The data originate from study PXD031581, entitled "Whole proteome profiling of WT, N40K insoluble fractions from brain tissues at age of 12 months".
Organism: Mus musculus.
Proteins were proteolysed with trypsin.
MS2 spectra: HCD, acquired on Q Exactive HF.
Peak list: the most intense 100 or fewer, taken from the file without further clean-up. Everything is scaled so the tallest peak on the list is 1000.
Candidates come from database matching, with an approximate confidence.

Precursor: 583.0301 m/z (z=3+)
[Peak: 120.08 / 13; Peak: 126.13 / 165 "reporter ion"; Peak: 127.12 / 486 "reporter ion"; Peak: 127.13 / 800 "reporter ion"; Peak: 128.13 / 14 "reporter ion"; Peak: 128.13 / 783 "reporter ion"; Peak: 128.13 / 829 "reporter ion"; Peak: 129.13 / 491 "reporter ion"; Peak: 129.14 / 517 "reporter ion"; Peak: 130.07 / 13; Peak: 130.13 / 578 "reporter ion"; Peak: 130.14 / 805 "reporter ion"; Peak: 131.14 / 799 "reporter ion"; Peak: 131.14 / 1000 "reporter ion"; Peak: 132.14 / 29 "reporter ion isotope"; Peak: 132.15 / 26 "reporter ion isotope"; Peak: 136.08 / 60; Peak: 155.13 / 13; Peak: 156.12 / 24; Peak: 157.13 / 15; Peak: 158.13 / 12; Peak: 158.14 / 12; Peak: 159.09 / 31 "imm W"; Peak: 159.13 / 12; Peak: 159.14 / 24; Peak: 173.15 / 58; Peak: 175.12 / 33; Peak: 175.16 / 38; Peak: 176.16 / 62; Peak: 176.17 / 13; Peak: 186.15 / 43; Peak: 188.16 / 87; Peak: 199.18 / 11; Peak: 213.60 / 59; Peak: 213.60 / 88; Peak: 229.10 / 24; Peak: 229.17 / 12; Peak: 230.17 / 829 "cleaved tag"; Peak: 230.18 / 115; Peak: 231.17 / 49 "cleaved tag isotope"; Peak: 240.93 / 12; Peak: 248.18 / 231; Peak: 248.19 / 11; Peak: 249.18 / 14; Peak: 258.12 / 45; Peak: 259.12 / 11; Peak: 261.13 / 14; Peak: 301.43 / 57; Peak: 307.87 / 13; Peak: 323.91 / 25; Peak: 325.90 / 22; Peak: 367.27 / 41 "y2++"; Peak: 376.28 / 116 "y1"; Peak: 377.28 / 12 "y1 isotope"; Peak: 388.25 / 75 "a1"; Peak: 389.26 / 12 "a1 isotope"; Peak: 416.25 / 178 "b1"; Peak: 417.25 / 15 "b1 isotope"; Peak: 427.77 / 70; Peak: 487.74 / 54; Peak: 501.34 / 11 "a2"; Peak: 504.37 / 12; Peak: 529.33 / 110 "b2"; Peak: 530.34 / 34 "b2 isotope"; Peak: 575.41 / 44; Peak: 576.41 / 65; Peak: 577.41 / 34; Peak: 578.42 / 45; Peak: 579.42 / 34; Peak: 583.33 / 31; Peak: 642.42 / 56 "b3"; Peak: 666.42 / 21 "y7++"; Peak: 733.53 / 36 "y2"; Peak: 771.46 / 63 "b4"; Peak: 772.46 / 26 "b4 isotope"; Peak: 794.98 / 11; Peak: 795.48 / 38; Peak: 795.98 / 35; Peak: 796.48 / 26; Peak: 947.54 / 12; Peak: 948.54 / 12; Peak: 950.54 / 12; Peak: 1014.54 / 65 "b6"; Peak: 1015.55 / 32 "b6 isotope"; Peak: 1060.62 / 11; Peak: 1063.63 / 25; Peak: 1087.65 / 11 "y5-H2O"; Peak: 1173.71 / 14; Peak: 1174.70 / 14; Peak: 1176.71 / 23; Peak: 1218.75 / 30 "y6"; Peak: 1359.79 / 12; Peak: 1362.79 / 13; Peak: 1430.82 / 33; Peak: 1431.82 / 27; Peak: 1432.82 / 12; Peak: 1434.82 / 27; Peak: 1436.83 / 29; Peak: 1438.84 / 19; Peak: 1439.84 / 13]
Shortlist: {"[TMT6plex]-WLLEQDK[TMT6plex]K[TMT6plex]": 0.99}
Modified residues: a TMT 6/10/11-plex tag on the N-terminus, a TMT 6/10/11-plex tag on K7 and a TMT 6/10/11-plex tag on K8 | Elemental formula: C73[13C]12H138N15[15N]3O20 | Calculated mass: 1746.0648 Da | Precursor mass error: +2.1 ppm | Share of listed intensity explained: 81% | Cleavages seen: 6 of 7 | Protein match: Pumilio homolog 3 (Pum3, Q8BKS9) | Protein positions: 559-566 | Organism: Mus musculus | Precursor neutral mass: 1746.068 Da | Residues the ladder does not order: Q5-D6